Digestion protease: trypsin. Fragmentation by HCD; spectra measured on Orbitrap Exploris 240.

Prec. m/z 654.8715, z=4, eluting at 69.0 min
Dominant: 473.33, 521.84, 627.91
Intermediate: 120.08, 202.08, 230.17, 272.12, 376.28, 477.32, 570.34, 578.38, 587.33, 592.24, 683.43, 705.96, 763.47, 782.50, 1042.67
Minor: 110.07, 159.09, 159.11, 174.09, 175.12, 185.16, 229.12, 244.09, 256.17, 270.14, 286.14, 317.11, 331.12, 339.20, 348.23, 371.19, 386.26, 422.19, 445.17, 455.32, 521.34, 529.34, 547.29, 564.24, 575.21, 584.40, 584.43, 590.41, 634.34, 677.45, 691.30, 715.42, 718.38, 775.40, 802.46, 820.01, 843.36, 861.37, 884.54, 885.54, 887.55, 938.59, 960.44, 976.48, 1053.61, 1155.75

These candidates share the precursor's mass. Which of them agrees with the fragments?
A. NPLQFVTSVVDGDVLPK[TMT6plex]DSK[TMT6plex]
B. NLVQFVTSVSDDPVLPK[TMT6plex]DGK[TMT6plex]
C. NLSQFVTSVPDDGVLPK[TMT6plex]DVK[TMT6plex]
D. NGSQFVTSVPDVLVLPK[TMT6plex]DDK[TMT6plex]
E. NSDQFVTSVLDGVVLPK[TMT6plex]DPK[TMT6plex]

Answer: E
b and y ions matched in the spectrum: 2 for A, 2 for B, 1 for C, 1 for D and 17 for E.

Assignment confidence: 99%
Peak assignments: 521.84 = y_5²⁺, 473.33 = y_2, 627.91 = y_7²⁺, 570.34 = y_3-H2O, 578.38 = y_6²⁺, 230.17 = whole tag, 705.96 = y_9²⁺, 1042.67 = y_5, 763.47 = y_10²⁺, 592.24 = b_5, 683.43 = LPK[TMT6plex]D internal, 120.08 = immonium F, 376.28 = y_1, 272.12 = DGV internal, 202.08 = b_2, 691.30 = b_6, 286.14 = LDG internal, 820.01 = y_11²⁺, 445.17 = b_4, 244.09 = DQ internal, 348.23 = y_5³⁺, 371.19 = DGVV internal, 677.45 = y_8²⁺, 229.12 = LD internal, 861.37 = b_8-H2O, 256.17 = GVV internal, 960.44 = b_9-H2O, 174.09 = a_2, 455.32 = y_2-H2O, 575.21 = b_5-NH3, 331.12 = SDQ internal, 1155.75 = y_6, 564.24 = a_5, 317.11 = b_3